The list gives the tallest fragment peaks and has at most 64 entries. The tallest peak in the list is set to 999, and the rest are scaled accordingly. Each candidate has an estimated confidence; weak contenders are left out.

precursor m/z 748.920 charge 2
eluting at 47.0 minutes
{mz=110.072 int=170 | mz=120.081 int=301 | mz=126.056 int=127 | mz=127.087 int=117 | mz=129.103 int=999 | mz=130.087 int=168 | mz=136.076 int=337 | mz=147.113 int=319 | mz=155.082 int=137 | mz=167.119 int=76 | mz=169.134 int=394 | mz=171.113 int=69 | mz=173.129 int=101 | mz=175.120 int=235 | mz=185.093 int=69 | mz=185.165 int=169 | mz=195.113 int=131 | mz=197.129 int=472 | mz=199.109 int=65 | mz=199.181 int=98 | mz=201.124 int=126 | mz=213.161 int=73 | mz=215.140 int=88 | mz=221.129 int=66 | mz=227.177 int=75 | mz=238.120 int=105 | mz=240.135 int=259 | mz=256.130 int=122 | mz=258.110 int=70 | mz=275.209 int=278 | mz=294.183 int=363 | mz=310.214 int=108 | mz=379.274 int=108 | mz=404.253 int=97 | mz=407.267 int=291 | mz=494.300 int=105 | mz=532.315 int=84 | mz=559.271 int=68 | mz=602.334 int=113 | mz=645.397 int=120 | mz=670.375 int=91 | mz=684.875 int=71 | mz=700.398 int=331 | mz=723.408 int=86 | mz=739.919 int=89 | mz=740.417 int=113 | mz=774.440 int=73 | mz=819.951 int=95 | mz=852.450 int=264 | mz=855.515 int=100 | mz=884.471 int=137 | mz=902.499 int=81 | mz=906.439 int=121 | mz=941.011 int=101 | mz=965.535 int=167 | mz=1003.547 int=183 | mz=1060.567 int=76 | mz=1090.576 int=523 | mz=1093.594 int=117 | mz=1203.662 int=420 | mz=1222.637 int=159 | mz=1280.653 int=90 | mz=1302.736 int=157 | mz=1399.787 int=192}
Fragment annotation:
| m/z | ion |
|---|---|
| 129.10 | y1-H2O |
| 130.09 | y1-NH3 |
| 147.11 | y1 |
| 167.12 | a2 |
| 169.13 | PV-CO internal |
| 173.13 | IS-CO internal |
| 185.17 | VI-CO internal |
| 195.11 | b2 |
| 197.13 | PV internal |
| 201.12 | IS internal |
| 213.16 | VI internal |
| 258.11 | QE internal |
| 275.21 | y2 |
| 294.18 | b3 |
| 310.21 | PVI internal |
| 379.27 | a4 |
| 404.25 | y3 |
| 407.27 | b4 |
| 494.30 | b5 |
| 532.32 | y4 |
| 602.33 | y10++ |
| 645.40 | y5 |
| 700.40 | y12++ |
| 723.41 | b7 |
| 739.92 | precursor-H2O++ |
| 740.42 | precursor-NH3++ |
| 774.44 | y6 |
| 852.45 | b8 |
| 902.50 | y7 |
| 965.54 | b9 |
| 1003.55 | y8 |
| 1090.58 | y9 |
| 1093.59 | b10 |
| 1203.66 | y10 |
| 1222.64 | b11 |
| 1302.74 | y11 |
| 1399.79 | y12 |
Putative IDs: {"PPVISTQELQEKK": "99%"}
Mods: none
Chemical formula: C66H113N17O22
Theoretical neutral mass: 1495.8246 Da
Specificity: one end was not made by the enzyme

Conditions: Digestion of the proteins employed trypsin. Fragmentation was carried out by HCD.